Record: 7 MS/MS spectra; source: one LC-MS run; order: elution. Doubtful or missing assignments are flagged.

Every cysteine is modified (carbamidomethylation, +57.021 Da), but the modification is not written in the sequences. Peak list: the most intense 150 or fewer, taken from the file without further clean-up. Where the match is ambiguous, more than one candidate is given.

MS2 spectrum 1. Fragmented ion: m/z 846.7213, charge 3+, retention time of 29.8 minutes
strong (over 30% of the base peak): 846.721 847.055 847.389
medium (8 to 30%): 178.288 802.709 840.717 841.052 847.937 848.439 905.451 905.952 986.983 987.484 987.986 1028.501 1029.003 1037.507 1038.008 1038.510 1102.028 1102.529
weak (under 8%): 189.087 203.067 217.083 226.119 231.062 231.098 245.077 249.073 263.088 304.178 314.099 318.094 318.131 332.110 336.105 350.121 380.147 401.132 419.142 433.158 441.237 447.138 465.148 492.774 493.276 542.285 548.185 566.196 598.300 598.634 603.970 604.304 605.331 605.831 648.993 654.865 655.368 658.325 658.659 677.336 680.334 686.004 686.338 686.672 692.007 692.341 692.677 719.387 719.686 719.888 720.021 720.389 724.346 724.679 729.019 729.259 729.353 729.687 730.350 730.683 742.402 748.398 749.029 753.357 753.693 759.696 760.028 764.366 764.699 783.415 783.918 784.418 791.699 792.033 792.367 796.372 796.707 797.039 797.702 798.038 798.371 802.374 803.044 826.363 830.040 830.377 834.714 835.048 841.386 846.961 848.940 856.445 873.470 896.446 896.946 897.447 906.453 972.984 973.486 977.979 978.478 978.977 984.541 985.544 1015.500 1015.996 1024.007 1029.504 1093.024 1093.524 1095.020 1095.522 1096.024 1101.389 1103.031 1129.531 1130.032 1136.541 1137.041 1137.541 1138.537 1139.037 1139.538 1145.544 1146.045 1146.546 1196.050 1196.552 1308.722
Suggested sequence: no reliable match

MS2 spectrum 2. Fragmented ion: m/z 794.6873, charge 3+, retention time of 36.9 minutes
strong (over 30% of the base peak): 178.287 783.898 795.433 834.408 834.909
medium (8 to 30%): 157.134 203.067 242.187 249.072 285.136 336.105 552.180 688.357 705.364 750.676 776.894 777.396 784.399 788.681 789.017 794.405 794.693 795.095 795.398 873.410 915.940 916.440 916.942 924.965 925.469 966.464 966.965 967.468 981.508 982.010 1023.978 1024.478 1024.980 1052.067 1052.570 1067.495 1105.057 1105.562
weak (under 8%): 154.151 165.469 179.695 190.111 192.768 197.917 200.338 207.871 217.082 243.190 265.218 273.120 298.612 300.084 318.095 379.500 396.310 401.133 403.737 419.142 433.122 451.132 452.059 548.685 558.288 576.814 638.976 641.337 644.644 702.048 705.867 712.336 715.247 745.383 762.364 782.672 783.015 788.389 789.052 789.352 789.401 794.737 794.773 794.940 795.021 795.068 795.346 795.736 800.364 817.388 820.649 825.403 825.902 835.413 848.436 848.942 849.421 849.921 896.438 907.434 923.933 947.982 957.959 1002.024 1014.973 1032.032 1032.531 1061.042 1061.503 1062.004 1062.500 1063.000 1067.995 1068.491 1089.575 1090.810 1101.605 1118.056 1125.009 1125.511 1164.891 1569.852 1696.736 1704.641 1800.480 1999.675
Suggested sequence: FHTLSGGKPQVEGAE(+14.02)DYTDSDD (highly likely, 85%); else none of these (less likely, 15%)
Peak annotations:
- 249.072: y2
- 336.105: y3
- 451.132: y4
- 552.180: y5
- 715.247: y6
- 285.136: b2
- 576.814: b11++
- 641.337: b12++
- 705.364: b14++
- 776.894: b15++
- 834.408: b16++
- 915.940: b17++
- 966.464: b18++
- 1023.978: b19++
- 1067.495: b20++
- 1125.009: b21++
- 318.095: y3-H2O
- 433.122: y4-H2O
- 825.403: b16-H2O++
- 907.434: b17-NH3++
- 957.959: b18-NH3++
- 1014.973: b19-H2O++
- 788.681: prec-H2O+++
- 789.017: prec-NH3+++
- 419.142: internal-TDSD
- 705.867: b14++ 13C
- 777.396: b15++ 13C
- 789.352: prec-NH3+++ 13C
- 825.902: b16-H2O++ 13C
- 834.909: b16++ 13C
- 835.413: b16++ 13C2
- 916.440: b17++ 13C
- 916.942: b17++ 13C2
- 966.965: b18++ 13C
- 967.468: b18++ 13C2
- 1024.478: b19++ 13C
- 1024.980: b19++ 13C2
- 1067.995: b20++ 13C
- 1068.491: b20++ 13C2
- 1125.511: b21++ 13C

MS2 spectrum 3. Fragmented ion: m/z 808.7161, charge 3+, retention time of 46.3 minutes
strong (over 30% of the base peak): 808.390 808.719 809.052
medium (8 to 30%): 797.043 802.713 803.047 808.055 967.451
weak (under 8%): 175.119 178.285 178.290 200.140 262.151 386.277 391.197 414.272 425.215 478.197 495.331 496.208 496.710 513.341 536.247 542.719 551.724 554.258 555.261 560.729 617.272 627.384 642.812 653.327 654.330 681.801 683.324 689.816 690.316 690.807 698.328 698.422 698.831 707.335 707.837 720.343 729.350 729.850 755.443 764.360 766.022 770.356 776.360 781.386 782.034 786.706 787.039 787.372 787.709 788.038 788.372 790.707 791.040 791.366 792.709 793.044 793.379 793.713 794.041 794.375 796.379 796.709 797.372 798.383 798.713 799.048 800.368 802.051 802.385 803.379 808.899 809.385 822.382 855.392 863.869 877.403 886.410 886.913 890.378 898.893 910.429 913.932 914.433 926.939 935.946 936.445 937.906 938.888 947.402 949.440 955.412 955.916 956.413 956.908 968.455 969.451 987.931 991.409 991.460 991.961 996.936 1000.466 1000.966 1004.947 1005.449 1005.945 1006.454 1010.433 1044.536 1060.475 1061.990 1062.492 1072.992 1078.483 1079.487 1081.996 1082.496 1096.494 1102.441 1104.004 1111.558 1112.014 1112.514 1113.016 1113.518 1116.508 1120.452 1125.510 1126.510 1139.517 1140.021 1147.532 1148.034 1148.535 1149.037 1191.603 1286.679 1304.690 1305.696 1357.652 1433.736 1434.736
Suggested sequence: KATIVNAGSSDFLEGEQVEYSR with an aluminium ion in place of three protons (+23.958 Da) (unlocalised) (highly likely, 90%)
Peak annotations:
- 175.119: y1
- 262.151: y2
- 425.215: y3
- 554.258: y4
- 653.327: y5
- 781.386: y6
- 391.197: y6++
- 910.429: y7
- 967.451: y8
- 1120.452: y9
- 560.729: y9++
- 617.272: y10++
- 690.807: y11++
- 863.869: y15++
- 766.022: y21+++
- 200.140: b2
- 414.272: b4
- 513.341: b5
- 627.384: b6
- 698.422: b7
- 755.443: b8
- 1044.536: b11
- 1191.603: b12
- 1304.690: b13
- 729.350: b14++
- 822.382: b16++
- 886.410: b17++
- 935.946: b18++
- 1000.466: b19++
- 1081.996: b20++
- 1125.510: b21++
- 536.247: y4-H2O
- 764.360: y6-NH3
- 949.440: y8-H2O
- 1102.441: y9-H2O
- 551.724: y9-H2O++
- 681.801: y11-H2O++
- 890.378: y16-H2O++
- 947.402: y17-H2O++
- 996.936: y18-H2O++
- 1104.004: y20-H2O++
- 1139.517: y21-H2O++
- 495.331: b5-H2O
- 1286.679: b13-H2O
- 720.343: b14-H2O++
- 877.403: b17-H2O++
- 926.939: b18-H2O++
- 991.460: b19-H2O++
- 1072.992: b20-H2O++
- 1116.508: b21-H2O++
- 386.277: a4
- 802.713: prec-H2O+++
- 808.719: prec+++
- 555.261: y4 13C
- 654.330: y5 13C
- 729.850: b14++ 13C
- 803.047: prec-H2O+++ 13C
- 803.379: prec-H2O+++ 13C2
- 809.052: prec+++ 13C
- 809.385: prec+++ 13C2
- 886.913: b17++ 13C
- 936.445: b18++ 13C
- 968.455: y8 13C
- 969.451: y8 13C2
- 991.961: b19-H2O++ 13C
- 1000.966: b19++ 13C
- 1082.496: b20++ 13C
- 1140.021: y21-H2O++ 13C
- 1305.696: b13 13C

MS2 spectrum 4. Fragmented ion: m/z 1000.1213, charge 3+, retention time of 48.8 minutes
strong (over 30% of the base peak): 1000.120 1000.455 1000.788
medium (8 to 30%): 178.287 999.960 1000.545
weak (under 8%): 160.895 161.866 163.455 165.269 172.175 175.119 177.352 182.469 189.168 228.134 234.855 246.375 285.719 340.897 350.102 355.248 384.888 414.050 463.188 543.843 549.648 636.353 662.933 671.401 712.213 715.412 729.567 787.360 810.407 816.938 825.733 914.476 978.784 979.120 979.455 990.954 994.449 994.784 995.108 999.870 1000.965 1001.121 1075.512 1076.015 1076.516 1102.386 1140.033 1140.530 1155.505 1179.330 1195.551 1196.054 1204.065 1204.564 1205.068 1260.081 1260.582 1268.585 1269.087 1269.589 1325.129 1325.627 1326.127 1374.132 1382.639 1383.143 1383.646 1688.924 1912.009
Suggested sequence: SM(+15.99)DLEQECEQLREELNE(+14.02)TNSETKR (less likely, 10%); else SM(+15.99)DLEQECEQLRE(+14.02)ELNETNSETKR (less likely, 10%); else SM(+15.99)DLEQECEQLREE(+14.02)LNETNSETKR (less likely, 10%); else SM(+15.99)DLEQECEQLREELNETNSE(+14.02)TKR (less likely, 10%); else none of these (about even, 60%)
The peaks do not settle the modification site.
Peak annotations, assuming the first:
- 175.119: y1
- 810.407: y13++
- 1075.512: y17++
- 1140.033: y18++
- 1204.065: y19++
- 1268.585: y20++
- 1325.129: y21++
- 1382.639: y22++
- 350.102: b3
- 463.188: b4
- 1195.551: y19-NH3++
- 1260.081: y20-NH3++
- 1374.132: y22-NH3++
- 978.784: prec-CH4SO+++
- 994.449: prec-NH3+++
- 1000.120: prec+++
- 228.134: internal-LN
- 979.120: prec-CH4SO+++ 13C
- 979.455: prec-CH4SO+++ 13C2
- 994.784: prec-NH3+++ 13C
- 1000.455: prec+++ 13C
- 1000.788: prec+++ 13C2
- 1001.121: prec+++ 13C3
- 1076.015: y17++ 13C
- 1076.516: y17++ 13C2
- 1140.530: y18++ 13C
- 1196.054: y19-NH3++ 13C
- 1204.564: y19++ 13C
- 1205.068: y19++ 13C2
- 1260.582: y20-NH3++ 13C
- 1269.087: y20++ 13C
- 1269.589: y20++ 13C2
- 1325.627: y21++ 13C
- 1326.127: y21++ 13C2
- 1383.143: y22++ 13C
- 1383.646: y22++ 13C2

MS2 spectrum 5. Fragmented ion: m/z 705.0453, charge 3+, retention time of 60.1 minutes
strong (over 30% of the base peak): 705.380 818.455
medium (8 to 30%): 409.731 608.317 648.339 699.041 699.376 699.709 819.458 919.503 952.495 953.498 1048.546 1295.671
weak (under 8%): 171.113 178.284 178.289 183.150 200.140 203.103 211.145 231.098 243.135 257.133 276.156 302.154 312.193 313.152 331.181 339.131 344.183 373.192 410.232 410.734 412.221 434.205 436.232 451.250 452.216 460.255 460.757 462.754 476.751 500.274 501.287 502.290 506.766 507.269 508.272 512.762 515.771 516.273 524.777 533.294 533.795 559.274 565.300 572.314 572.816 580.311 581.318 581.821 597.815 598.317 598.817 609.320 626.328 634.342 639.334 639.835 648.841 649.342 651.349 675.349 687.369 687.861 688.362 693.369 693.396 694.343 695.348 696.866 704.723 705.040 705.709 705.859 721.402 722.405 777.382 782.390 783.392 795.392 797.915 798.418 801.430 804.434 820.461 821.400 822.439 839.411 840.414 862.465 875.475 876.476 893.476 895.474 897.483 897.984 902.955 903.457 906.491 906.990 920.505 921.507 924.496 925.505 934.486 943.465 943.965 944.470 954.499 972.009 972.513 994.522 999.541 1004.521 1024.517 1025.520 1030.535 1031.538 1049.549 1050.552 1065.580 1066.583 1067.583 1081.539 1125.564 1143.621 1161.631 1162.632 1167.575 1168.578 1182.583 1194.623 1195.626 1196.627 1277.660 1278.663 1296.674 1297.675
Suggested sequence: GLMAKPD(-18.01)GSIIETPITANFR (about even, 45%); else GLMAKPDGS(-18.01)IIETPITANFR (about even, 45%)
The peaks do not settle the modification site.
Peak annotations, assuming the first:
- 436.232: y3
- 507.269: y4
- 608.317: y5
- 721.402: y6
- 818.455: y7
- 409.731: y7++
- 919.503: y8
- 460.255: y8++
- 1048.546: y9
- 524.777: y9++
- 1161.631: y10
- 906.491: y17++
- 972.009: y18++
- 171.113: b2
- 302.154: b3
- 373.192: b4
- 501.287: b5
- 839.411: b9
- 952.495: b10
- 476.751: b10++
- 1065.580: b11
- 533.294: b11++
- 1194.623: b12
- 597.815: b12++
- 1295.671: b13
- 648.339: b13++
- 696.866: b14++
- 801.430: y7-NH3
- 451.250: y8-H2O++
- 1030.535: y9-H2O
- 515.771: y9-H2O++
- 1143.621: y10-H2O
- 572.314: y10-H2O++
- 797.915: y15-H2O++
- 862.465: y16-NH3++
- 897.483: y17-H2O++
- 821.400: b9-H2O
- 934.486: b10-H2O
- 1277.660: b13-H2O
- 639.334: b13-H2O++
- 687.861: b14-H2O++
- 924.496: a10
- 699.041: prec-H2O+++
- 699.376: prec-NH3+++
- 705.040: prec+++
- 183.150: internal-PI-CO
- 200.140: internal-AK
- 203.103: internal-ET-CO
- 211.145: internal-PI
- 231.098: internal-ET
- 243.135: internal-IE
- 312.193: internal-TPI
- 331.181: internal-MAK
- 339.131: internal-PD(-18.01)GS
- 344.183: internal-IET
- 434.205: internal-TANF
- 452.216: internal-PD(-18.01)GSI
- 565.300: internal-PD(-18.01)GSII
- 410.232: y7++ 13C
- 410.734: y7++ 13C2
- 460.757: y8++ 13C
- 502.290: b5 13C
- 508.272: y4 13C
- 516.273: y9-H2O++ 13C
- 533.795: b11++ 13C
- 572.816: y10-H2O++ 13C
- 598.317: b12++ 13C
- 598.817: b12++ 13C2
- 609.320: y5 13C
- 639.835: b13-H2O++ 13C
- 648.841: b13++ 13C
- 649.342: b13++ 13C2
- 688.362: b14-H2O++ 13C
- 699.709: prec-NH3+++ 13C
- 722.405: y6 13C
- 798.418: y15-H2O++ 13C
- 819.458: y7 13C
- 820.461: y7 13C2
- 840.414: b9 13C
- 897.984: y17-H2O++ 13C
- 906.990: y17++ 13C
- 920.505: y8 13C
- 921.507: y8 13C2
- 925.505: a10 13C
- 953.498: b10 13C
- 954.499: b10 13C2
- 972.513: y18++ 13C
- 1031.538: y9-H2O 13C
- 1049.549: y9 13C
- 1050.552: y9 13C2
- 1066.583: b11 13C
- 1067.583: b11 13C2
- 1162.632: y10 13C
- 1195.626: b12 13C
- 1196.627: b12 13C2
- 1278.663: b13-H2O 13C
- 1296.674: b13 13C
- 1297.675: b13 13C2

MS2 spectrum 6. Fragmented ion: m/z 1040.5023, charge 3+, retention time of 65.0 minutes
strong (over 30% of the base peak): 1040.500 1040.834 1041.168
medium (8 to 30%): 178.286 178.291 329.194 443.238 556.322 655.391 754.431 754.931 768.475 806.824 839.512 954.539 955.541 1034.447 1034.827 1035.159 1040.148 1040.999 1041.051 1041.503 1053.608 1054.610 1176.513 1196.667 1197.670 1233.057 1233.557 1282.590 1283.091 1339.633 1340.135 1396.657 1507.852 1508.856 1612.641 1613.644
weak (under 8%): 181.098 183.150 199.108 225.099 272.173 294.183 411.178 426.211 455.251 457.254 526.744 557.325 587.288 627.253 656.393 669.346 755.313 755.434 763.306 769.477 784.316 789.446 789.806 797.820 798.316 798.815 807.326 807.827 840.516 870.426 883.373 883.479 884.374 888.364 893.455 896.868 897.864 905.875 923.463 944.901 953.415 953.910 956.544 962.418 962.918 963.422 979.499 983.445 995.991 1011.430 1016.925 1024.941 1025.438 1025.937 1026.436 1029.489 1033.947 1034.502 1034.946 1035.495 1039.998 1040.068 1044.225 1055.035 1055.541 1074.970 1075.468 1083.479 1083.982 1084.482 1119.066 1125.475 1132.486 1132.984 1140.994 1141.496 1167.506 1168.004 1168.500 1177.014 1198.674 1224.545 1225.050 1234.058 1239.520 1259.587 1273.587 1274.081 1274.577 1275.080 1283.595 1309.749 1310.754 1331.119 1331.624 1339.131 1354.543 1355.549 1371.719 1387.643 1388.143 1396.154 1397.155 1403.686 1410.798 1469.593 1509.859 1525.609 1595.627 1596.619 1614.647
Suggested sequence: SHWSEQQQNNDNGSPTLE(+14.02)VDALVLNPGR (highly likely, 90%)
Peak annotations:
- 329.194: y3
- 443.238: y4
- 556.322: y5
- 655.391: y6
- 768.475: y7
- 839.512: y8
- 954.539: y9
- 1053.608: y10
- 1196.667: y11
- 1309.749: y12
- 1410.798: y13
- 1507.852: y14
- 754.431: y14++
- 883.479: y17++
- 1055.035: y20++
- 1119.066: y21++
- 225.099: b2
- 411.178: b3
- 627.253: b5
- 755.313: b6
- 883.373: b7
- 1011.430: b8
- 1125.475: b9
- 1239.520: b10
- 1354.543: b11
- 1525.609: b13
- 763.306: b13++
- 1612.641: b14
- 806.824: b14++
- 905.875: b16++
- 962.418: b17++
- 1033.947: b18++
- 1083.479: b19++
- 1140.994: b20++
- 1176.513: b21++
- 1233.057: b22++
- 1282.590: b23++
- 1339.131: b24++
- 1396.154: b25++
- 426.211: y4-NH3
- 1595.627: b14-NH3
- 797.820: b14-H2O++
- 798.316: b14-NH3++
- 896.868: b16-H2O++
- 953.415: b17-H2O++
- 953.910: b17-NH3++
- 1024.941: b18-H2O++
- 1025.438: b18-NH3++
- 1074.970: b19-NH3++
- 1132.486: b20-NH3++
- 1167.506: b21-H2O++
- 1224.545: b22-NH3++
- 1273.587: b23-H2O++
- 1387.643: b25-NH3++
- 1034.502: prec-H2O+++
- 1034.827: prec-NH3+++
- 1040.500: prec+++
- 181.098: internal-PT-H2O
- 199.108: internal-PT
- 455.251: internal-PTLE(+14.02)
- 669.346: internal-PTLE(+14.02)VD
- 557.325: y5 13C
- 656.393: y6 13C
- 754.931: y14++ 13C
- 755.434: y14++ 13C2
- 769.477: y7 13C
- 798.815: b14-NH3++ 13C
- 807.326: b14++ 13C
- 807.827: b14++ 13C2
- 840.516: y8 13C
- 884.374: b7 13C
- 955.541: y9 13C
- 956.544: y9 13C2
- 962.918: b17++ 13C
- 963.422: b17++ 13C2
- 1025.937: b18-NH3++ 13C
- 1026.436: b18-NH3++ 13C2
- 1034.447: b18++ 13C
- 1034.946: b18++ 13C2
- 1035.159: prec-NH3+++ 13C
- 1035.495: prec-NH3+++ 13C2
- 1040.834: prec+++ 13C
- 1041.168: prec+++ 13C2
- 1041.503: prec+++ 13C3
- 1054.610: y10 13C
- 1055.541: y20++ 13C
- 1075.468: b19-NH3++ 13C
- 1083.982: b19++ 13C
- 1084.482: b19++ 13C2
- 1132.984: b20-NH3++ 13C
- 1141.496: b20++ 13C
- 1168.004: b21-H2O++ 13C
- 1168.500: b21-H2O++ 13C2
- 1177.014: b21++ 13C
- 1197.670: y11 13C
- 1198.674: y11 13C2
- 1225.050: b22-NH3++ 13C
- 1233.557: b22++ 13C
- 1234.058: b22++ 13C2
- 1274.081: b23-H2O++ 13C
- 1274.577: b23-H2O++ 13C2
- 1275.080: b23-H2O++ 13C3
- 1283.091: b23++ 13C
- 1283.595: b23++ 13C2
- 1310.754: y12 13C
- 1339.633: b24++ 13C
- 1340.135: b24++ 13C2
- 1355.549: b11 13C
- 1388.143: b25-NH3++ 13C
- 1396.657: b25++ 13C
- 1397.155: b25++ 13C2
- 1508.856: y14 13C
- 1509.859: y14 13C2
- 1596.619: b14-NH3 13C
- 1613.644: b14 13C
- 1614.647: b14 13C2

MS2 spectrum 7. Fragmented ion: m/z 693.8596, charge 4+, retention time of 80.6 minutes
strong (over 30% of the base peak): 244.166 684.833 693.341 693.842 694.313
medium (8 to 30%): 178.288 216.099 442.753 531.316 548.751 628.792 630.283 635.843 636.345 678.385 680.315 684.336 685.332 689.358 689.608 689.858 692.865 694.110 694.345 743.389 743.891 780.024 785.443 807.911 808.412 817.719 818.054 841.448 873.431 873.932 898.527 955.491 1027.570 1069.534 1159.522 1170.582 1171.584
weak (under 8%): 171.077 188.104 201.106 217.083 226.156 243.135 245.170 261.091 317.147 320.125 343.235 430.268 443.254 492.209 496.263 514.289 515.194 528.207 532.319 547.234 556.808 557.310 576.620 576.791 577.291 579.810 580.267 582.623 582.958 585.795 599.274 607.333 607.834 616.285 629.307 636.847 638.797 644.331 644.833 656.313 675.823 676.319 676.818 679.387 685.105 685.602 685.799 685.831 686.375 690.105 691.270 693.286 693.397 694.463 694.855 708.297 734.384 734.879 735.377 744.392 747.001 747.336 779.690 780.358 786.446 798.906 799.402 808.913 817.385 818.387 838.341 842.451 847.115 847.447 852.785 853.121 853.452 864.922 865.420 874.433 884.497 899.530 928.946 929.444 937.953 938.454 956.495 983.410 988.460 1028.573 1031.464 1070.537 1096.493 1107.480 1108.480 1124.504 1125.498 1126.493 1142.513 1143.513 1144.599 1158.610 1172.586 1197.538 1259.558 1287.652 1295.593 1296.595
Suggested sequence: TDLDKLVIEMETNGTIDPE(+14.02)EAIRR (less likely, 15%); else TDLDKLVIEMETNGTIDPEE(+14.02)AIRR (less likely, 15%); else TDLDKLVIEMETNGTIDPEEAIR(+14.02)R (less likely, 10%); else none of these (about even, 60%)
The peaks do not settle the modification site.
Peak annotations, assuming the first:
- 884.497: y7
- 442.753: y7++
- 556.808: y9++
- 607.333: y10++
- 635.843: y11++
- 743.389: y13++
- 807.911: y14++
- 873.431: y15++
- 582.623: y15+++
- 937.953: y16++
- 852.785: y22+++
- 217.083: b2
- 686.375: b6
- 785.443: b7
- 898.527: b8
- 1027.570: b9
- 514.289: b9++
- 1158.610: b10
- 579.810: b10++
- 1287.652: b11
- 644.331: b11++
- 734.384: y13-H2O++
- 734.879: y13-NH3++
- 798.906: y14-H2O++
- 799.402: y14-NH3++
- 864.922: y15-NH3++
- 928.946: y16-H2O++
- 689.358: prec-H2O++++
- 689.608: prec-NH3++++
- 443.254: y7++ 13C
- 557.310: y9++ 13C
- 582.958: y15+++ 13C
- 607.834: y10++ 13C
- 636.345: y11++ 13C
- 636.847: y11++ 13C2
- 644.833: b11++ 13C
- 689.858: prec-NH3++++ 13C
- 690.105: prec-NH3++++ 13C2
- 735.377: y13-NH3++ 13C
- 743.891: y13++ 13C
- 744.392: y13++ 13C2
- 786.446: b7 13C
- 808.412: y14++ 13C
- 808.913: y14++ 13C2
- 853.121: y22+++ 13C
- 853.452: y22+++ 13C2
- 865.420: y15-NH3++ 13C
- 873.932: y15++ 13C
- 874.433: y15++ 13C2
- 899.530: b8 13C
- 929.444: y16-H2O++ 13C
- 938.454: y16++ 13C
- 1028.573: b9 13C

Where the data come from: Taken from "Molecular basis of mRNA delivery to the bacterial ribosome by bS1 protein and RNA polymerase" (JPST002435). In terms of species, the sample is from Escherichia coli. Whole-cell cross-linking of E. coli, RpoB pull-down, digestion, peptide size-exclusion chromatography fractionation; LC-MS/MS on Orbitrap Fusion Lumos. Conditions of this sample: fraction: peptide SEC fraction 8. The peptides come from proteins digested with trypsin. Data were collected with HCD fragmentation on Orbitrap Fusion Lumos.